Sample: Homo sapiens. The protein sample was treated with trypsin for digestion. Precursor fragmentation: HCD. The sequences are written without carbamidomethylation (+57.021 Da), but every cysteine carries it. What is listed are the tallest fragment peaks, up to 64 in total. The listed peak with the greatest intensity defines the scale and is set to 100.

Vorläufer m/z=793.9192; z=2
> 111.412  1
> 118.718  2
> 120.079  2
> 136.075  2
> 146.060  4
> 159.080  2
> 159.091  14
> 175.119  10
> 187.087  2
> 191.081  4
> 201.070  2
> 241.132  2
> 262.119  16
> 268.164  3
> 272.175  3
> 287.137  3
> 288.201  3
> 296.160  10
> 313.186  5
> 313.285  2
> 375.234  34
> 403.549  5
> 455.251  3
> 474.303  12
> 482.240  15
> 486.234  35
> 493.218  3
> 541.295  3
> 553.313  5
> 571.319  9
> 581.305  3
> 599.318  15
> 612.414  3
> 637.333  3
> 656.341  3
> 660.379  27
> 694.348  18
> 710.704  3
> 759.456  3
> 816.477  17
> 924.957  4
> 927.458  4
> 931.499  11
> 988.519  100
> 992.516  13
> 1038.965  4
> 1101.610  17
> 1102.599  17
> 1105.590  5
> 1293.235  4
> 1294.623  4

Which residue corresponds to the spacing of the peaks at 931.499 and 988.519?
The observed gap, 57.020, agrees with the residue mass of glycine (G), 57.021.

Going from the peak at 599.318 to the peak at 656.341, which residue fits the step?
Difference 57.023, in line with glycine (G) (residue mass 57.021).

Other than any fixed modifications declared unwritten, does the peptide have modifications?
Yes; deamidation on Q1.

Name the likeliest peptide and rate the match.
Q[Deamidated]LAWVGDGVWVSIR - near certain, 99%

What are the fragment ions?
159.091 -> Imm-W; 175.119 -> y1; 288.201 -> y2; 296.160 -> b3-H2O; 375.234 -> y3; 474.303 -> y4; 482.240 -> b4-H2O; 581.305 -> b5-H2O; 599.318 -> b5; 637.333 -> y11^2+; 656.341 -> b6; 660.379 -> y5; 759.456 -> y6; 816.477 -> y7; 927.458 -> b9; 931.499 -> y8; 988.519 -> y9

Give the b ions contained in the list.
b5, b6 and b9.

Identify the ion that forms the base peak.
The peak at m/z 988.519 comes from y9, that is, the last 9 residues (GDGVWVSIR), charge 1+.

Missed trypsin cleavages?
Missed sites: 0.